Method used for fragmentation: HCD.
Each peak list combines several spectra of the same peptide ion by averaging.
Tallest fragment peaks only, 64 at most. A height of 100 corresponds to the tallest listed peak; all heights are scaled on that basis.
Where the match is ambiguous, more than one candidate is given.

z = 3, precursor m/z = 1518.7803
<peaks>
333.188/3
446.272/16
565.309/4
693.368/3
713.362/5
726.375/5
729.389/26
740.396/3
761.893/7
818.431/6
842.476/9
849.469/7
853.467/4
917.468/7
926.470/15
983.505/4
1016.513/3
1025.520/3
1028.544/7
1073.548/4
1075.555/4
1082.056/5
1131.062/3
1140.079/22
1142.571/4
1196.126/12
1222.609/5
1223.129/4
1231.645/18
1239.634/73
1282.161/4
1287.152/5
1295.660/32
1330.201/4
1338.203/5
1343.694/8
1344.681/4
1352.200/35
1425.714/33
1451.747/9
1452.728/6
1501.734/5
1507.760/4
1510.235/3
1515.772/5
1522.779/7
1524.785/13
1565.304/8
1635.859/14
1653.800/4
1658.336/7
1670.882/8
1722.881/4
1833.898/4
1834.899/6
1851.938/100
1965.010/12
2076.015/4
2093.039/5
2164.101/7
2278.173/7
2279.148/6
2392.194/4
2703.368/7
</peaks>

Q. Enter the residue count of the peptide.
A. It contains 42 residues.

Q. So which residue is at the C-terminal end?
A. R (arginine).

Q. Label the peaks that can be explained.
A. 333.188 y3 +ASR | 446.272 y4 +L | 729.389 y7 +PAD | 842.476 y8 +L | 1028.544 y10 +GE | 1142.571 y11 +N | 1239.634 y12 +P | 1425.714 y13 +W | 713.362 y13^2 | 1524.785 y14 +V | 1653.800 y15 +E | 1965.010 y18 +LPT | 2093.039 y19 +Q | 2164.101 y20 +A | 2392.194 y22 +DL | 565.309 b6 | 693.368 b7 +Q | 849.469 b8 +R | 1075.555 b10 +PE | 1451.747 b13 +YNV | 726.375 b13^2 | 1522.779 b14 +A | 761.893 b14^2 | 1635.859 b15 +L | 818.431 b15^2 | 1722.881 b16 +S | 1851.938 b17 +E | 926.470 b17^2 | 1025.520 b19^2 +PT | 1082.056 b20^2 +L | 2278.173 b21 +D | 1196.126 b22^2 +L | 1231.645 b23^2 +A | 1295.660 b24^2 +Q | 2703.368 b25 +L | 1352.200 b25^2 | 1515.772 b28^2 +PTE | 1565.304 b29^2 +V | 1658.336 b30^2 +W | 1222.609 y12-17 | 1507.760 y14-17 | 2076.015 y19-17 | 1833.898 b17-18 | 1834.899 b17-17 | 917.468 b17-18^2 | 1016.513 b19-18^2 | 1073.548 b20-17^2 | 1131.062 b21-17^2 | 1223.129 b23-17^2 | 1287.152 b24-17^2 | 1343.694 b25-17^2 | 1452.728 b13 M+1 | 2279.148 b21 M+1

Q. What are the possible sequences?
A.
#1 VTGGLHQRPEYNVALSEPTLDLAQLPTEVWPNGELPADLASR, 0.99

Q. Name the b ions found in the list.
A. b6, b7, b8, b10, b13, b14, b15, b16, b17, b19, b20, b21, b22, b23, b24, b25, b28, b29 and b30.

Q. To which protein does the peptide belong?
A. Inorganic triphosphatase (ygiF, P30871), residues 74 to 115.